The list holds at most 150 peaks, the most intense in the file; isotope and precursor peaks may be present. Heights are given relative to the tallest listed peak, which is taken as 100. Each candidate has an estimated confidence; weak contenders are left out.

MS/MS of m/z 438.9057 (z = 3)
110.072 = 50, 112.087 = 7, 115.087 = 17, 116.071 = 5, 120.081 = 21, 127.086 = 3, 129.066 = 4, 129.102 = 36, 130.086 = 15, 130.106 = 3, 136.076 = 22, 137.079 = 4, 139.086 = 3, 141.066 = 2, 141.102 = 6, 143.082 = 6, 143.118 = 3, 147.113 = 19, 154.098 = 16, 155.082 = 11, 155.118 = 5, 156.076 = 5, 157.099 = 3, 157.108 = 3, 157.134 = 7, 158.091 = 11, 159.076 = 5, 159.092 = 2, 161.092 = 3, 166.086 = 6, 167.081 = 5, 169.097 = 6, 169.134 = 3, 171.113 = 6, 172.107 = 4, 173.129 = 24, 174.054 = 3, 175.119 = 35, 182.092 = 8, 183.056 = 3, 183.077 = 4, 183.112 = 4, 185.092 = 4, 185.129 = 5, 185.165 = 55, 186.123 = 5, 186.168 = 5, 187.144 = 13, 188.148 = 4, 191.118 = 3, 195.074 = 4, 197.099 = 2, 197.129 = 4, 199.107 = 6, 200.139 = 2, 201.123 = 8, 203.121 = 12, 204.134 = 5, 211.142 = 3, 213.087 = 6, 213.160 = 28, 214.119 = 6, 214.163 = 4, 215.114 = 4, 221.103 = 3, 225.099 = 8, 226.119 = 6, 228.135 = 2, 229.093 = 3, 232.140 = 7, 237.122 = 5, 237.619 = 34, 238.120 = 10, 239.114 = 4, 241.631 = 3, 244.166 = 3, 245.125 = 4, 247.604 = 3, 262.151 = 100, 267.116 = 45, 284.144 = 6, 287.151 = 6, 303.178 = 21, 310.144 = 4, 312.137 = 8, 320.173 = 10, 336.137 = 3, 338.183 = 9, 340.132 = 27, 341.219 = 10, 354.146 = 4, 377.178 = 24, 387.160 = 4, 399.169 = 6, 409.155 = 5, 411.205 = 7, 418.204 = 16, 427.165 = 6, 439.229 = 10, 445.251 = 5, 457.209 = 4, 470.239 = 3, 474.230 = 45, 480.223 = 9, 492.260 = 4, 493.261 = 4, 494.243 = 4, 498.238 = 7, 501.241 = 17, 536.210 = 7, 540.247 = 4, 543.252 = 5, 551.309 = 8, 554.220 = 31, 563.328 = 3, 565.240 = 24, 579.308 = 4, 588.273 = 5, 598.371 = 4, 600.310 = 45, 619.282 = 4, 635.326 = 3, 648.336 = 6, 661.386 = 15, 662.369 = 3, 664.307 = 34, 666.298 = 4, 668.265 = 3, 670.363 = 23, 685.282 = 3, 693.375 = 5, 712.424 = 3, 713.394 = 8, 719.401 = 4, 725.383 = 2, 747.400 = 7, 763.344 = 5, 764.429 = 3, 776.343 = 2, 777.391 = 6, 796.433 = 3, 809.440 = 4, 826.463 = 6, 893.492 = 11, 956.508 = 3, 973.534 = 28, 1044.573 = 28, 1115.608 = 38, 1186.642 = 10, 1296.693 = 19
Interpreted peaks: 175.119 (y1), 232.140 (y2), 445.251 (y4), 670.363 (y6), 826.463 (y7), 973.534 (y8), 1044.573 (y9), 1115.608 (y10), 1186.642 (y11), 157.108 (y1-H2O), 158.091 (y1-NH3), 215.114 (y2-NH3), 809.440 (y7-NH3), 956.508 (y8-NH3), 182.092 (b2-H2O), 183.077 (b2-NH3), 172.107 (a2), 112.087 (imm R-NH3), 120.081 (imm F), 159.092 (y1-NH3+i)
Peptide: QAAAFRPQNVGR
Assignment confidence: 0.99
PTMs: none
Molecular formula: C56H91N21O16
Mass error: +0.0 ppm
Backbone bonds with an ion: 9 of 11
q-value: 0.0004
Precursor neutral mass: 1313.695 Da

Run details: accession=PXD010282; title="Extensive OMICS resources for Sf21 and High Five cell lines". The study covers Spodoptera frugiperda and Trichoplusia ni. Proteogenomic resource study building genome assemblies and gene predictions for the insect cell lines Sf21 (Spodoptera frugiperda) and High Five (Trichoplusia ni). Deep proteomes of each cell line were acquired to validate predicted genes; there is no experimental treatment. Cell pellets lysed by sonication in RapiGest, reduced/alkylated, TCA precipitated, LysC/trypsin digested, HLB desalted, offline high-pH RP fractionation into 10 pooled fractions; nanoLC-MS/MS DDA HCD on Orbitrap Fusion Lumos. Sample details: strain: Sf21; material: cells; extract: tryptic peptides, high pH reversed-phase prefractionated; method: MaxQuant Andromeda peak list, HCD FTMS. Proteolytic enzyme: trypsin. Processing: isotope clusters collapsed and converted to charge 1; other peaks left as measured.